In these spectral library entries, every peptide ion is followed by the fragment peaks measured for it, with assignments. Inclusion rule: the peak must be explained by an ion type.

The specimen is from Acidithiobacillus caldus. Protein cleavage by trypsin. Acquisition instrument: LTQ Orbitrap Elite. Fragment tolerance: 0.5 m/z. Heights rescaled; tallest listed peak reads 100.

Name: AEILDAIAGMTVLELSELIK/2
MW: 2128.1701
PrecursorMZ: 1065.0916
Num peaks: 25
502.27 28 y4
589.34 12 y5
613.41 18 b6
702.55 14 y6 or y13++
726.34 15 b7
797.53 27 b8
798.42 14 b8 isotope
831.50 27 y7
832.45 13 y7 isotope
854.48 22 b9
944.63 33 y8
945.64 21 y8 isotope
1043.71 25 y9
1144.71 51 y10
1145.69 18 y10 isotope
1167.56 11 b12-H2O
1275.89 10 y11
1280.72 11 b13-H2O
1332.75 100 y12
1333.83 75 y12 isotope
1403.89 37 y13
1404.79 31 y13 isotope
1540.98 12 b15
1627.88 22 b16
1628.90 25 b16 isotope
Assignment confidence: 0.99

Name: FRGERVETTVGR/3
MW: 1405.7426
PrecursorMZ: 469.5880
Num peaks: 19
158.01 7 y1-NH3
175.02 13 y1
287.10 13 b2-NH3
304.12 7 b2
323.63 18 b5++
331.18 15 y3
420.63 24 y11+++
432.25 29 y4
437.71 25 b7++
463.91 44 prec-H2O+++
533.28 47 y5
534.32 11 y5 isotope
552.28 100 y10++
588.29 21 b10++
616.83 30 b11++
644.34 11 y6-H2O
662.38 12 y6
761.41 10 y7
762.45 6 y7 isotope
Assignment confidence: 0.99

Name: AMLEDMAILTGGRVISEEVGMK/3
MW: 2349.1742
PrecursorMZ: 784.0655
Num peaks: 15
631.44 26 y12++
680.40 22 b13++
681.97 23 y13++
738.48 48 y14++
762.46 37 b7
794.97 21 y15++
830.07 7 b16++
892.55 27 y8
893.48 7 y8 isotope
896.04 26 y17++
953.56 47 y18++
991.55 11 y9
1018.06 100 y19++
1074.63 97 y20++
1089.49 8 b10
Assignment confidence: 0.99